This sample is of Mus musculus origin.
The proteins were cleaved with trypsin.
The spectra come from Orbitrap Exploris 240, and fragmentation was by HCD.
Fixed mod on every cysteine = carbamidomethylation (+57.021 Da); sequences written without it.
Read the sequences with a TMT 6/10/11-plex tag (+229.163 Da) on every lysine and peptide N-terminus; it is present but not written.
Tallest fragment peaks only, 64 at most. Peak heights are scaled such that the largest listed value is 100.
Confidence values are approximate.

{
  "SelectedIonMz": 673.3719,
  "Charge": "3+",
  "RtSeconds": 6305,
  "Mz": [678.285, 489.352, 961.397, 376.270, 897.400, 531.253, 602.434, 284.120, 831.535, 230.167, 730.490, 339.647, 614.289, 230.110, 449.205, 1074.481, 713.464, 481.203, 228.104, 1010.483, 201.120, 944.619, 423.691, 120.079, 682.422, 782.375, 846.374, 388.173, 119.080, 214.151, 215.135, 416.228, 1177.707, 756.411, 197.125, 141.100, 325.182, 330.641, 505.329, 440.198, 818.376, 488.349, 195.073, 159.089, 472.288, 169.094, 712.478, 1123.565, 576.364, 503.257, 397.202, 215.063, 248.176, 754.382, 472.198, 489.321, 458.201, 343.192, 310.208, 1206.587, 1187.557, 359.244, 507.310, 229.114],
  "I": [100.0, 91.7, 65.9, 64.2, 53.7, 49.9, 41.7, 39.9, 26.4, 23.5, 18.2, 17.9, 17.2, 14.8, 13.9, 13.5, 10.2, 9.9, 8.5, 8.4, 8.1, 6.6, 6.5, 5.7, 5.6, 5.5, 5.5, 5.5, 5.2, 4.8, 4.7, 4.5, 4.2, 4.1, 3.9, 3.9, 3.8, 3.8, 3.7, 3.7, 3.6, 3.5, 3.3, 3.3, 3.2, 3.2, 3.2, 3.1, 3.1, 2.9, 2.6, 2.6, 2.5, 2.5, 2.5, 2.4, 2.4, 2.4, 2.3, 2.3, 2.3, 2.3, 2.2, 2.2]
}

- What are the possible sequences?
  GEDM(+15.99)PADILTQILK (prob. 99%)

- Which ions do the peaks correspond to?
  - 376.27: y1
- 489.35: y2
- 602.43: y3
- 730.49: y4
- 831.54: y5
- 944.62: y6
- 416.23: b2
- 531.25: b3
- 678.29: b4
- 846.37: b6
- 961.40: b7
- 1074.48: b8
- 1187.56: b9
- 359.24: y1-NH3
- 712.48: y4-H2O
- 713.46: y4-NH3
- 614.29: b4-CH4SO
- 782.38: b6-CH4SO
- 897.40: b7-CH4SO
- 1010.48: b8-CH4SO
- 1123.57: b9-CH4SO
- 503.26: a3
- 818.38: a6
- 141.10: internal-PA-CO
- 169.09: internal-PA
- 197.13: internal-LT-H2O
- 201.12: internal-DI-CO
- 215.14: internal-LT
- 229.11: internal-DI
- 230.11: internal-TQ
- 284.12: internal-PAD
- 325.18: internal-LTQ-H2O
- 343.19: internal-LTQ
- 397.20: internal-PADI
- 230.17: tag ion

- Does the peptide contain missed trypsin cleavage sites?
  None.

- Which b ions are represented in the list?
  b2, b3, b4, b6, b7, b8 and b9.

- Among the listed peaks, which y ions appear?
  y1, y2, y3, y4, y5 and y6.